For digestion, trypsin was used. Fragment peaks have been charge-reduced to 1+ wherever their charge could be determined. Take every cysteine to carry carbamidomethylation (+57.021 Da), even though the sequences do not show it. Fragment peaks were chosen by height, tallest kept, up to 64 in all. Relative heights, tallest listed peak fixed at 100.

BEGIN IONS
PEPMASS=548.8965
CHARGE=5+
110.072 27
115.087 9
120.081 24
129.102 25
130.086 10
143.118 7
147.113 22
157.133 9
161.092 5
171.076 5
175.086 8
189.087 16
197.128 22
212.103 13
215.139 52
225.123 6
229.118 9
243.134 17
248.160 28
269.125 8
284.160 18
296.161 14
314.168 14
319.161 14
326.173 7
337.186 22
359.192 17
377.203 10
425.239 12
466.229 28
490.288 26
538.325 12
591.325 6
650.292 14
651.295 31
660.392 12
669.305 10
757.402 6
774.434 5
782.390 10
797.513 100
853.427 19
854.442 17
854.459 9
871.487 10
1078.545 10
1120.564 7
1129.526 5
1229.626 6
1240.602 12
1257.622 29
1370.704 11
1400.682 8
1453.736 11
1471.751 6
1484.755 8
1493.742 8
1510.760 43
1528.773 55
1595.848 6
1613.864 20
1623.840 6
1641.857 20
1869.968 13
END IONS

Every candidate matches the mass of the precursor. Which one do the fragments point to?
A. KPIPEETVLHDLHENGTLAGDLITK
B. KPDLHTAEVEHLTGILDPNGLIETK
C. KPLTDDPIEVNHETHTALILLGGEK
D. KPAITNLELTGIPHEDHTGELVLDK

(B)

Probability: 99%
Labelled peaks:
  1528.773 b14
  1510.760 b14-H2O
  1257.622 b11
  248.160 y2
  110.072 imm(H)
  490.288 y4
  129.102 y1-H2O
  147.113 y1
  1613.864 a15
  1641.857 b15
  359.192 y3-H2O
  1869.968 b17
  660.392 y6
  1240.602 b11-NH3
  1453.736 b13-H2O
  1370.704 b12
  377.203 y3
  871.487 y8
  130.086 y1-NH3
  854.459 y8-NH3
  269.125 int PNG
  326.173 int PDL
  1120.564 b10
  1471.751 b13
  591.325 b5
  1229.626 a11
  757.402 y7-NH3
  1623.840 b15-H2O
  774.434 y7